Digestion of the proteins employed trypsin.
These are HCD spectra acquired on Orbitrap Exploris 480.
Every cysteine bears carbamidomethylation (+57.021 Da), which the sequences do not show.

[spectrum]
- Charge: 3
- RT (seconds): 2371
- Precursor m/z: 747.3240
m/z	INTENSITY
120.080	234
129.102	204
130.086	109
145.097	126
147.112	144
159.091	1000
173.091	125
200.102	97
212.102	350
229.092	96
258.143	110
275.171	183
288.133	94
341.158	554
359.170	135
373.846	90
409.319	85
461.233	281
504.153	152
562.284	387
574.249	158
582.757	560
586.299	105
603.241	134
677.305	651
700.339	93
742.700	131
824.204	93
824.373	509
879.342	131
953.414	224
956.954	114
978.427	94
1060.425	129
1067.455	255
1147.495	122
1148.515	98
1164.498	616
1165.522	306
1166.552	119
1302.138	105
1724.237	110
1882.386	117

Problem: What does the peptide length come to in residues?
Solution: The peptide has 19 residues.

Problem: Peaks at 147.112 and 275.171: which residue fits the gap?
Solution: The two peaks differ by 128.059; this matches glutamine (Q), residue mass 128.059.

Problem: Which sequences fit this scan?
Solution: ATWLNNCDTPNEFDTGEQK
Certainty: very strong, 99%

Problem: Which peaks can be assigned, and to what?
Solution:
mz,ion
147.112,y_1 +K
275.171,y_2 +Q
461.233,y_4 +GE
562.284,y_5 +T
677.305,y_6 +D
824.373,y_7 +F
953.414,y_8 +E
1067.455,y_9 +N
1164.498,y_10 +P
582.757,y_10 2+
173.091,b_2 +AT
359.170,b_3 +W
586.299,b_5 +LN
700.339,b_6 +N
129.102,y_1-H2O
130.086,y_1-NH3
258.143,y_2-NH3
1147.495,y_10-NH3
574.249,y_10-NH3 2+
341.158,b_3-H2O
145.097,a_2
212.102,PN internal
229.092,NN internal
288.133,TW internal
603.241,PNEFD internal
120.080,immonium F
159.091,immonium W

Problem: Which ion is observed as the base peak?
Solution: The ion observed at m/z 159.091 is immonium W. It represents the immonium ion of tryptophan.

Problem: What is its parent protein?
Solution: Phosphatidylinositol 3,4,5-trisphosphate 3-phosphatase and dual-specificity protein phosphatase daf-18 (daf-18, G5EE01), residues 287 to 305.

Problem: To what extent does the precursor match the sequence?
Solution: +0.6 ppm, based on a calculated m/z of 747.3235.

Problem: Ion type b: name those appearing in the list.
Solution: b2, b3, b5 and b6.